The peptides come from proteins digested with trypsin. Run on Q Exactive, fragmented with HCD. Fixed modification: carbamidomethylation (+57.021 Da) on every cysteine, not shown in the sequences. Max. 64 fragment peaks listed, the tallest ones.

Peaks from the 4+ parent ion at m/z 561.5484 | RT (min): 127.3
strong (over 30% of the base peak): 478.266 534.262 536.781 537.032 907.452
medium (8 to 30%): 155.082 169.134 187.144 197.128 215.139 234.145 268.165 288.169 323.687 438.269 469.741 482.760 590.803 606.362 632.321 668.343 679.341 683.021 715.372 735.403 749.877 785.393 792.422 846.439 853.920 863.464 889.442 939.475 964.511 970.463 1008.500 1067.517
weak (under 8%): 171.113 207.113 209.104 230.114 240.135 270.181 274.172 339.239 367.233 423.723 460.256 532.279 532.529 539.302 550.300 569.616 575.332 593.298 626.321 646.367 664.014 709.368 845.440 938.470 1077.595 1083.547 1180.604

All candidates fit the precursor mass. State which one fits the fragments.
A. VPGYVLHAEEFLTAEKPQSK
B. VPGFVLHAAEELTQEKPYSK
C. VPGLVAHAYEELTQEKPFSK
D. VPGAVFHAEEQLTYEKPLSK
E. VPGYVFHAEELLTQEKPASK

C, that is, VPGLVAHAYEELTQEKPFSK. Matched b and y ion counts: 5 for A, 5 for B, 22 for C, 5 for D and 5 for E.

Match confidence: very strong, 99%
Fragment matches:
537.03  y(19)⁴⁺ M+1
536.78  y(19)⁴⁺
478.27  y(4)
683.02  y(18)³⁺
964.51  y(8)
715.37  y(19)³⁺
735.40  y(6)
863.46  y(7)
606.36  y(5)
234.15  y(2)
169.13  a(2)
268.17  internal-PGL
749.88  y(12)²⁺
846.44  y(7)-NH3
785.39  y(13)²⁺
889.44  y(15)²⁺
482.76  y(8)²⁺
853.92  y(14)²⁺
438.27  internal-PGLVA
197.13  b(2)
668.34  y(11)²⁺
575.33  internal-PGLVAH
339.24  a(4)
664.01  y(17)³⁺
1077.60  y(9)
367.23  b(4)
423.72  y(7)-NH3²⁺
626.32  y(16)³⁺
539.30  y(9)²⁺
270.18  internal-GLV
593.30  y(15)³⁺
460.26  y(4)-H2O
569.62  y(14)³⁺